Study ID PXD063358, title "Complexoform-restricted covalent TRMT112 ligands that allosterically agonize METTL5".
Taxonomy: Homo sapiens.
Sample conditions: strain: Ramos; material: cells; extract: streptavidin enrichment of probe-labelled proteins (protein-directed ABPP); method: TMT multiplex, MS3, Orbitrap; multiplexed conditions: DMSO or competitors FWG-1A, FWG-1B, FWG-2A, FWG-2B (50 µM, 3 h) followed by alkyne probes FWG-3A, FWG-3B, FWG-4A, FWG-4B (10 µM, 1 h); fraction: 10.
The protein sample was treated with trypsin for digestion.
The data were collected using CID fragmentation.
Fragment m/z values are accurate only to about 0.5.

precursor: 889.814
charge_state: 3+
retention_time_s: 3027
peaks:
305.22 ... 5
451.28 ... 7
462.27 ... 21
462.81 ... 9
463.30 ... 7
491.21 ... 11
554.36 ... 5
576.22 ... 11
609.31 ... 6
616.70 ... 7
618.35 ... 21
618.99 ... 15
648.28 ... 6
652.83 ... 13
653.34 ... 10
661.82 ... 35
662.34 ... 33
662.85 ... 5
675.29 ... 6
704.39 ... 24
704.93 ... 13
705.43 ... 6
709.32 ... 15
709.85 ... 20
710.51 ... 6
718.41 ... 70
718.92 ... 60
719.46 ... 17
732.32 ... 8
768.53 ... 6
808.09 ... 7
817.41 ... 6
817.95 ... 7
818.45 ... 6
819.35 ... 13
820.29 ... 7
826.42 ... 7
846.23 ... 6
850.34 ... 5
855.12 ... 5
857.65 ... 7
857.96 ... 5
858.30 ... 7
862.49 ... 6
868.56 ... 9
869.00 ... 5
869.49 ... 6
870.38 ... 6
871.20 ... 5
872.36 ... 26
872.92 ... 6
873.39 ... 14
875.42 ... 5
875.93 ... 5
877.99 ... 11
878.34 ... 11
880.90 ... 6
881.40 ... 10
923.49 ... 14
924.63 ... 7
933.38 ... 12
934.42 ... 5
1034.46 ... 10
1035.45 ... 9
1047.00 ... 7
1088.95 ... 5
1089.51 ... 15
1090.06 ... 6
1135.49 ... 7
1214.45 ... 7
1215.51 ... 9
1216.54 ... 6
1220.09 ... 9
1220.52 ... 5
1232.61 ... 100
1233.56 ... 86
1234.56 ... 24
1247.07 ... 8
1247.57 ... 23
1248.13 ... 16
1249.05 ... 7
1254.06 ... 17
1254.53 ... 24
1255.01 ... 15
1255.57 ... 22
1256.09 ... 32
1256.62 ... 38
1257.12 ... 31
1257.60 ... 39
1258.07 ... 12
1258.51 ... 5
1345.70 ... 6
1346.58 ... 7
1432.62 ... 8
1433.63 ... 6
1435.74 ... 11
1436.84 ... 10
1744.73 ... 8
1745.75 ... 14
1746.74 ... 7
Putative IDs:
1. [TMTpro]-WK[TMTpro]PSQSLPTTNSGVSAQDR (prob. 99%)
Chemical formula: C103[13C]14H189N29[15N]4O37 | Theoretical neutral mass: 2666.4273 Da | Share of listed intensity explained: 41% | Bond coverage: 15 of 18 | Source protein: Enhancer of filamentation 1 (NEDD9, Q14511) | Position in protein: 687-705 | Neutral mass: 2666.420 Da
Fragment ions: 462.27 [b2++] | 491.21 [b1+] | 554.36 [b4++] | 576.22 [y5+] | 616.70 [y12++] | 618.35 [b5++] | 661.82 [b6++] | 675.29 [y6+] | 718.41 [b7++] | 732.32 [y7+] | 817.41 [b9++] | 819.35 [y8+] | 820.29 [y8+ isotope] | 872.92 [y17++] | 923.49 [b2+] | 924.63 [b2+ isotope] | 933.38 [y9+] | 934.42 [y9+ isotope] | 1034.46 [y10+] | 1089.51 [y18++ or b4-H2O+] | 1090.06 [b15++] | 1135.49 [y11+] | 1215.51 [y12-NH3+] | 1216.54 [y12-NH3+ isotope] | 1232.61 [y12+] | 1233.56 [y12+ isotope] | 1247.57 [b18++] | 1345.70 [y13+] | 1346.58 [y13+ isotope] | 1432.62 [y14+] | 1433.63 [y14+ isotope] | 1435.74 [b7+] | 1436.84 [b7+ isotope] | 1744.73 [y17+]